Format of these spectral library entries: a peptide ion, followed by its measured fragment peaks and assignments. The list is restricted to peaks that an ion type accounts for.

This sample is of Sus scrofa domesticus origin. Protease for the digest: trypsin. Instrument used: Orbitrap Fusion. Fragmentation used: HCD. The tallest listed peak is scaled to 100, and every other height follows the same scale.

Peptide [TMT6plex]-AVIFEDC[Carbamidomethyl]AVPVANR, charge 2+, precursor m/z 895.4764
158.092 6 y1-NH3
169.133 13 int(VP-CO)
175.119 34 y1
197.128 10 int(VP)
230.170 100 intact tag
268.165 8 int(AVP)
272.135 9 y2-NH3
273.212 37 a1
301.207 88 b1
343.172 9 y3-NH3
372.280 26 a2
400.275 91 b2
485.364 11 a3
513.359 52 b3
539.292 21 y5-NH3
556.319 42 y5
660.426 18 b4
726.422 9 y7
789.468 11 b5
886.454 57 y8
904.494 30 b6
1001.478 18 y9
1064.524 14 b7
1130.521 12 y10
1135.560 21 b8
1234.628 16 b9
1277.588 21 y11
1390.670 16 y12
Reliability: 99%

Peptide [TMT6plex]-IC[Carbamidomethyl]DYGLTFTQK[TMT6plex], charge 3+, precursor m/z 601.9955
120.081 78 immonium F
136.076 100 immonium Y
221.128 25 int(TF-CO)
230.170 52 intact tag
249.123 7 int(TF)
315.259 10 a1
343.254 19 b1
376.275 80 y1
487.308 19 y2-NH3
503.285 8 b2
504.334 50 y2
605.381 55 y3
618.311 80 b3
752.449 20 y4
781.374 29 b4
838.395 94 b5
853.497 10 y5
923.484 15 a6
951.479 23 b6
1034.515 19 b7-H2O
1052.524 9 b7
Reliability: 99%

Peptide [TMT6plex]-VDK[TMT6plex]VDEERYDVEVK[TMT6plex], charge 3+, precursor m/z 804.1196
230.169 100 intact tag
301.242 26 a1
329.236 33 b1
376.273 24 y1
444.263 28 b2
508.312 14 b5 2+
569.323 12 y7 2+
604.383 11 y3
633.843 35 y8 2+
656.361 14 y12 3+
698.362 38 y9 2+
703.449 23 y4
854.441 25 b10 2+
984.043 12 y12 2+
1015.607 30 b5
Reliability: 99%

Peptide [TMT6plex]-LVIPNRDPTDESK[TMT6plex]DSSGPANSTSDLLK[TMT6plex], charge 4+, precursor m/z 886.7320
230.170 100 intact tag
343.254 16 b1
376.275 63 y1
442.322 21 b2
489.360 31 y2
519.319 49 b7 2+
555.407 20 b3
602.444 24 y3
675.882 37 b10 2+
680.376 25 b14 3+
717.469 13 y4
757.407 10 b17 3+
786.498 14 y5-H2O
804.502 18 y5
851.448 10 b20 3+
882.236 12 precursor-H2O 4+
882.482 23 precursor-NH3 4+
882.728 22 precursor-NH3 4+ 13C
905.549 13 y6
981.498 17 b24 3+
1097.587 10 y17 2+
Reliability: 99%